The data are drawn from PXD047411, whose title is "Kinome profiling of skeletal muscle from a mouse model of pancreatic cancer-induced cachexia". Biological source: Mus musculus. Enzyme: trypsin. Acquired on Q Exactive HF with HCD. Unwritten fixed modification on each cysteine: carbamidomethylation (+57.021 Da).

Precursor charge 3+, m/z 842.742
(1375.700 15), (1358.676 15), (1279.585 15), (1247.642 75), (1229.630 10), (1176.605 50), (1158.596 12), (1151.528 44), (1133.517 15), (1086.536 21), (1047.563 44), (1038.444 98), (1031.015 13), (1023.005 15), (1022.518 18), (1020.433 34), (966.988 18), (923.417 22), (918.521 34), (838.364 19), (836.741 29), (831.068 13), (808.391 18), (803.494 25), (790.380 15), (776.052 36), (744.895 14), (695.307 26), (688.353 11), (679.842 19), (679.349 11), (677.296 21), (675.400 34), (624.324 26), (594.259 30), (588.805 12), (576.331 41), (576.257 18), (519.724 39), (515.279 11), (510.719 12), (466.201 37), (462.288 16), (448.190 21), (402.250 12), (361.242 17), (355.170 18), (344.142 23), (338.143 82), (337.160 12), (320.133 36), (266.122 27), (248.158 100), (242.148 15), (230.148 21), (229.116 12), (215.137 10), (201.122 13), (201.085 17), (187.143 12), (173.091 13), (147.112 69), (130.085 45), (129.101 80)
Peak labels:
y1: 147.112
y2: 248.158
y3: 361.242
y4: 462.288
y5: 576.331
y6: 675.400
y7: 803.494
y7++: 402.250
y8: 918.521
y9: 1047.563
y10: 1176.605
y10++: 588.805
y11: 1247.642
y11++: 624.324
y12: 1375.700
y12++: 688.353
y13++: 744.895
y17++: 966.988
y18++: 1031.015
y20+++: 776.052
b2: 201.085
b3: 338.143
b4: 466.201
b5: 594.259
b6: 695.307
b7: 808.391
b8: 923.417
b9: 1038.444
b9++: 519.724
b10: 1151.528
b11: 1279.585
y1-H2O: 129.101
y1-NH3: 130.085
y2-H2O: 230.148
y9-H2O++: 515.279
y10-H2O: 1158.596
y11-H2O: 1229.630
y12-NH3: 1358.676
y12-H2O++: 679.349
y12-NH3++: 679.842
y19-NH3++: 1086.536
b3-H2O: 320.133
b4-H2O: 448.190
b6-H2O: 677.296
b7-H2O: 790.380
b9-H2O: 1020.433
b9-H2O++: 510.719
b10-H2O: 1133.517
a2: 173.091
parent-H2O+++: 836.741
internal TL-CO: 187.143
internal LD-CO: 201.122
internal TL: 215.137
internal LD: 229.116
internal LQ: 242.148
internal HQ: 266.122
internal AHQ: 337.160
internal LDD: 344.142
Peptide call: EAHQQTLDDLQAEEDKVNTLTK
How sure: very high, 99%
Other candidates: n/a
Matched intensity: 94% | Bond coverage: 20 of 21 | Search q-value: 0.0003 | Neutral mass: 2525.204 Da